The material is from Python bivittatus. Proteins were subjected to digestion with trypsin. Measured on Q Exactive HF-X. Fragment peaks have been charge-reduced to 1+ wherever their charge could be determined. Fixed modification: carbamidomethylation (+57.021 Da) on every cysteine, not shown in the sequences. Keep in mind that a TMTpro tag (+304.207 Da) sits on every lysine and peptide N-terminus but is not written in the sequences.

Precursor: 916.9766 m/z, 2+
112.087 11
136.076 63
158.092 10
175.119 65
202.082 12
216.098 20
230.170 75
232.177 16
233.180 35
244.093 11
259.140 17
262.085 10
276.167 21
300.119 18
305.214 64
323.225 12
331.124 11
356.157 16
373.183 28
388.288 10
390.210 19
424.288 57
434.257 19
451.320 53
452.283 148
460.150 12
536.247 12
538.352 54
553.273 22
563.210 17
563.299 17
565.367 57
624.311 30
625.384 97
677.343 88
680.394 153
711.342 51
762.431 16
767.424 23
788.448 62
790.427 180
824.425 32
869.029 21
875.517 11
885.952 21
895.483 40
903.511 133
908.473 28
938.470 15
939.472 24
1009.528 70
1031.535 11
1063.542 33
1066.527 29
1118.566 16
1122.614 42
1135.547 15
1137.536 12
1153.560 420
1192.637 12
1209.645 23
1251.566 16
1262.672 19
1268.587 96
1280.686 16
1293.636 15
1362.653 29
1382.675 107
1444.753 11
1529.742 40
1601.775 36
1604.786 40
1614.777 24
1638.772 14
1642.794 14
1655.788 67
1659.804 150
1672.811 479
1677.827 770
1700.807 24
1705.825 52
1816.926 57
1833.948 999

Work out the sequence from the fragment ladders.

Precursor (2+) at m/z 916.9766: neutral mass 1831.939 Da.

Starting from water plus a proton (19.018), the y series reads from the C-terminus:
y1 175.119: +156.101 = R
y2 276.167: +101.048 = T
y3 390.210: +114.043 = N
y4 553.273: +163.063 = Y
y5 624.311: +71.038 = A
y6 711.342: +87.031 = S
y7 824.425: +113.083 = L/I
y8 938.470: +114.045 = N
y9 1066.527: +128.057 = Q
y10 1153.560: +87.033 = S
y11 1268.587: +115.027 = D
Delta mass, final y ion to intact peptide (MH+): 564.36 = a mass that would fit F + L/I, after taking off the terminal +304.21

b series, N-terminal end first, starting from the mass of a proton (1.007):
b1 452.283: +451.276 = F with the terminal +304.21
b2 565.367: +113.084 = L/I
b3 680.394: +115.027 = D
b4 767.424: +87.030 = S
b5 895.483: +128.059 = Q
b6 1009.528: +114.045 = N
b7 1122.614: +113.086 = L/I
b8 1209.645: +87.031 = S
b9 1280.686: +71.041 = A

The matching sequence is FLDSQNLSAYNTR, which has a calculated mass of 1831.939 Da. The masses do not tell L from I, so that choice is not read from the ladders.

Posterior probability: 99%
Fragment assignments: 1153.560 y10, 680.394 b3, 452.283 b1, 1268.587 y11, 1009.528 b6, 175.119 y1, 305.214 tag ion, 136.076 Y immonium, 565.367 b2, 424.288 a1, 711.342 y6, 1122.614 b7, 895.483 b5, 824.425 y7, 624.311 y5, 1066.527 y9, 373.183 y3-NH3, 1209.645 b8, 767.424 b4, 553.273 y4, 276.167 y2, 390.210 y3, 1262.672 b9-H2O, 259.140 y2-NH3, 1251.566 y11-NH3, 1280.686 b9, 938.470 y8, 1135.547 y10-H2O, 536.247 y4-NH3, 112.087 R-NH3 immonium, 331.124 internal DSQ, 158.092 y1-NH3